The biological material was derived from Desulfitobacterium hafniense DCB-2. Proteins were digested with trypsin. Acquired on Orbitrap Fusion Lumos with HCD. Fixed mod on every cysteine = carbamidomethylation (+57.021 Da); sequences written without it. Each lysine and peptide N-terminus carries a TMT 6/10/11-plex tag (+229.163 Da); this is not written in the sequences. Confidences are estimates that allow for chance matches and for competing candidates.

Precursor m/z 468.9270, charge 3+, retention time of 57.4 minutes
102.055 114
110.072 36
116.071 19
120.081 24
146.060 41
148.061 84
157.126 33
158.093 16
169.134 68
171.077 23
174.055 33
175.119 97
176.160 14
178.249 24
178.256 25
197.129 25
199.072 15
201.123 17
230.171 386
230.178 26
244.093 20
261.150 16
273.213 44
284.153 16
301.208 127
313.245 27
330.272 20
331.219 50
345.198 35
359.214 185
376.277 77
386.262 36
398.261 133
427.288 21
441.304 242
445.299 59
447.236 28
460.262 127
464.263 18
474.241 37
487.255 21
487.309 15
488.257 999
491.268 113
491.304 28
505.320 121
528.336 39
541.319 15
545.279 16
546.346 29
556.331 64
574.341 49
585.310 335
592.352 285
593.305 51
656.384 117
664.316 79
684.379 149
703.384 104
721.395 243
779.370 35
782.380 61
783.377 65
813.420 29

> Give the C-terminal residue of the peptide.
Glutamate (E).

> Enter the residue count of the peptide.
It has 8 residues.

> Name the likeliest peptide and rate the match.
EEPVESKE (near certain, 99%)

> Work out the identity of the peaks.
102.055 is immonium E; 148.061 is y1; 169.134 is internal-PV-28; 197.129 is internal-PV; 230.171 is cleaved tag; 331.219 is a1; 359.214 is b1; 427.288 is internal-SK-18; 445.299 is internal-SK; 460.262 is a2; 487.309 is y2-18; 488.257 is b2; 505.320 is y2; 574.341 is y3-18; 585.310 is b3; 592.352 is y3; 656.384 is a4; 684.379 is b4; 703.384 is y4-18; 721.395 is y4; 813.420 is b5